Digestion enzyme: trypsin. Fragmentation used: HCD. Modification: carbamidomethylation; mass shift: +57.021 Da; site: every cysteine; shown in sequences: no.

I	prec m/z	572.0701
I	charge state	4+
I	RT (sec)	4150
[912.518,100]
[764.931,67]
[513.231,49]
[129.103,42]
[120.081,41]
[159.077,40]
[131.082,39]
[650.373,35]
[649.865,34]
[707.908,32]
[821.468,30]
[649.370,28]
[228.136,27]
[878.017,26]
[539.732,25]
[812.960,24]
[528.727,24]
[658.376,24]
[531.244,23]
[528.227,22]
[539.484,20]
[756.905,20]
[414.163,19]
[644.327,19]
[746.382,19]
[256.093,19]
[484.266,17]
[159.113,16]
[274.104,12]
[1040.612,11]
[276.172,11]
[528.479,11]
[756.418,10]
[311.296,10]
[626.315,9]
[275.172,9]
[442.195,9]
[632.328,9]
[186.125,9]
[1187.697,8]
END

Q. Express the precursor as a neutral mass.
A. It is 2284.251 Da, since (m/z − 1.00728) × 4 gives that value.

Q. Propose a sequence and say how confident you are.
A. SAN[Deamidated]ASVILNVQFKPEIAQVGAK - 99%

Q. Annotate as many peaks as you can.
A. 275.172 is y(3) | 912.518 is y(9) | 1040.612 is y(10) | 658.376 is y(12)^2 | 707.908 is y(13)^2 | 764.931 is y(14)^2 | 821.468 is y(15)^2 | 878.017 is y(16)^2 | 159.077 is b(2) | 274.104 is b(3) | 531.244 is b(6) | 644.327 is b(7) | 129.103 is y(1)-H2O | 649.370 is y(12)-H2O^2 | 649.865 is y(12)-NH3^2 | 756.418 is y(14)-NH3^2 | 812.960 is y(15)-NH3^2 | 256.093 is b(3)-H2O | 414.163 is b(5)-H2O | 513.231 is b(6)-H2O | 626.315 is b(7)-H2O | 131.082 is a(2) | 228.136 is internal LN | 276.172 is internal FK | 120.081 is imm F

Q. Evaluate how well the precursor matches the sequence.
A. The calculated m/z comes out at 572.0680, for an error of +3.8 ppm.

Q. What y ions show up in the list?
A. y3, y9, y10, y12, y13, y14, y15 and y16.

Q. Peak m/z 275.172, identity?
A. m/z 275.172 is due to y(3), that is, the last 3 residues (GAK), charge 1+.